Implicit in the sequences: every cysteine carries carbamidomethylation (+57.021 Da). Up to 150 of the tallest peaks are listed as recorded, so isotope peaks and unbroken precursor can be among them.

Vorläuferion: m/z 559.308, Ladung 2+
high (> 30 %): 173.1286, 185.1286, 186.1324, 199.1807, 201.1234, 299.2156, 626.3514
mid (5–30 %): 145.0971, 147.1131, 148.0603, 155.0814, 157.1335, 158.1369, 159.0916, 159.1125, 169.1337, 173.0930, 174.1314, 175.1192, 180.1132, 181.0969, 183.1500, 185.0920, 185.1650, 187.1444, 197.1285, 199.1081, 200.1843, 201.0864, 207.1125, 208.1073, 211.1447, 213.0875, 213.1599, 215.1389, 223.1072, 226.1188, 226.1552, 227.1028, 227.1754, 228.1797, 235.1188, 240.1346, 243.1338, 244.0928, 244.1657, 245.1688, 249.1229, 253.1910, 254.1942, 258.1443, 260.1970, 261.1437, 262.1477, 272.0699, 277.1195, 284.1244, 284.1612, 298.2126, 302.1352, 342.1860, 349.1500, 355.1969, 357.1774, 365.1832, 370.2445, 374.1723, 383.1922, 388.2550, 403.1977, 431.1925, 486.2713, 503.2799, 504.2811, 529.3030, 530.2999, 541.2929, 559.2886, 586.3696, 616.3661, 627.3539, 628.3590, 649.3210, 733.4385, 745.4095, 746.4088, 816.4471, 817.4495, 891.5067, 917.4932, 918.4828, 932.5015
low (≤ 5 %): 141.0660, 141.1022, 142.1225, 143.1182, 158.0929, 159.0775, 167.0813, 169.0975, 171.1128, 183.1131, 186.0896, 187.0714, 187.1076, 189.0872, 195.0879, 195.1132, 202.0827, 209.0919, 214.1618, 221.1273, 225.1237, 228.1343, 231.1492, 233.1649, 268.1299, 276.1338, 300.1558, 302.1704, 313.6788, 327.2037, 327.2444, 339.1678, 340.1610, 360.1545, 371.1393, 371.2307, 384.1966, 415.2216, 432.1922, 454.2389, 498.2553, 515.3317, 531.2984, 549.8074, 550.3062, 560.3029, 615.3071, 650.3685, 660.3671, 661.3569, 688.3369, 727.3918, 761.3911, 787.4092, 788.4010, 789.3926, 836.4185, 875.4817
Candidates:
- SLTAEIDQLK (confident, 99%)
Neutral mass: 1116.601 Da
Order not shown by the fragments: S1-L2
What each peak is: 147.1131 [y(1)] | 173.1286 [a(2)] | 174.1314 [a(2) 13C] | 183.1131 [b(2)-H2O] | 201.1234 [b(2)] | 260.1970 [y(2)] | 284.1244 [internal TAE-H2O] | 284.1612 [b(3)-H2O] | 302.1352 [internal TAE] | 302.1704 [b(3)] | 355.1969 [b(4)-H2O] | 357.1774 [internal IDQ] | 370.2445 [y(3)-H2O] | 371.2307 [y(3)-NH3] | 388.2550 [y(3)] | 415.2216 [internal LTAE] | 503.2799 [y(4)] | 504.2811 [y(4) 13C] | 550.3062 [prec-H2O^2] | 616.3661 [y(5)] | 727.3918 [y(6)-H2O] | 745.4095 [y(6)] | 746.4088 [y(6) 13C] | 816.4471 [y(7)] | 817.4495 [y(7) 13C] | 917.4932 [y(8)]

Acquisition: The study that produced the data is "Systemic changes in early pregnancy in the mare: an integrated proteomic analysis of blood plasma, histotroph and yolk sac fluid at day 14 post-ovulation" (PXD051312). The specimen is from Equus caballus. The study examines systemic proteome changes in early equine pregnancy by comparing blood plasma from pregnant and non-pregnant Thoroughbred mares at day 14 after ovulation. Plasma results were aligned with proteomes of uterine fluid (histotroph) and conceptus yolk sac fluid from 14-day pregnant mares. The sample was digested using trypsin. Fragmentation | HCD.